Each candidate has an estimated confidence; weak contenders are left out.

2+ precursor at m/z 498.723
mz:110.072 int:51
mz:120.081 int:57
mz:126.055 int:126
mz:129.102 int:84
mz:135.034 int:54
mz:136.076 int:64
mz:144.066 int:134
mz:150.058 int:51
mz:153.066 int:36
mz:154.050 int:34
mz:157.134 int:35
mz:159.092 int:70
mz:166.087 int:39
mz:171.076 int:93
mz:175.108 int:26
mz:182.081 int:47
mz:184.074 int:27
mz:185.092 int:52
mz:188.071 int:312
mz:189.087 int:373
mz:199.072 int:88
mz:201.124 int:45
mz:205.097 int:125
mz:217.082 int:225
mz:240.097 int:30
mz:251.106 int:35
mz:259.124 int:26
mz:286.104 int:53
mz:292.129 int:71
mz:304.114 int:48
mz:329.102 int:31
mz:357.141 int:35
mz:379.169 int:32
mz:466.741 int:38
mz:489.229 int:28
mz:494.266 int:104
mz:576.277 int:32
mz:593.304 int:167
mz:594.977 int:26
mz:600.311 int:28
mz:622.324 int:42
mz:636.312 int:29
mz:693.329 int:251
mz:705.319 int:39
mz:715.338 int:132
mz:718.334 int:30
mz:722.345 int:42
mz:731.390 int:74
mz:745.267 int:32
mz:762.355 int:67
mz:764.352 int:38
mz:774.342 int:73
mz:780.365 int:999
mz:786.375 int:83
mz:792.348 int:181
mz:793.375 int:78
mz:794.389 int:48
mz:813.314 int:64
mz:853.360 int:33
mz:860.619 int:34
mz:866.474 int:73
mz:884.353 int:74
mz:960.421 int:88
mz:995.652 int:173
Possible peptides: {"DTSGRTSSW": 0.99}
Mods: none
Chemical formula: C40H61N13O17
Theoretical neutral mass: 995.4308 Da
Cleavages seen: 6 of 8
Source protein: Trinucleotide repeat-containing gene 6C protein (TNRC6C, Q9HCJ0)
Residues: 1753-1761
Organism: Homo sapiens
Neutral mass: 995.431 Da
Order taken from the database: D1-T2, T6-S7
Labelled peaks: 205.097 [y1+]; 292.129 [y2+]; 636.312 [y5+]; 693.329 [y6+]; 780.365 [y7+]; 217.082 [b2+]; 304.114 [b3+]; 259.124 [b5++]; 705.319 [b7+]; 792.348 [b8+]; 762.355 [y7-H2O+]; 199.072 [b2-H2O+]; 286.104 [b3-H2O+]; 774.342 [b8-H2O+]; 189.087 [a2+]; 764.352 [a8+]; 159.092 [imm W]

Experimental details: Source species: Homo sapiens. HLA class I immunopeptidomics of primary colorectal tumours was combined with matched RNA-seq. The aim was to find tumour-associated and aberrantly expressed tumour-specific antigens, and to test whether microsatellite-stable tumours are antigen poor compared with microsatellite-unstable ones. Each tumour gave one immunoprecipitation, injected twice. Recorded for this sample: material: primary tumor tissue (large intestine); clinical group: colorectal adenocarcinoma; extract: HLA class I peptides (W6/32 immunoprecipitation). The peptides went into the measurement without being digested by a protease. These spectra were measured on Orbitrap Ascend.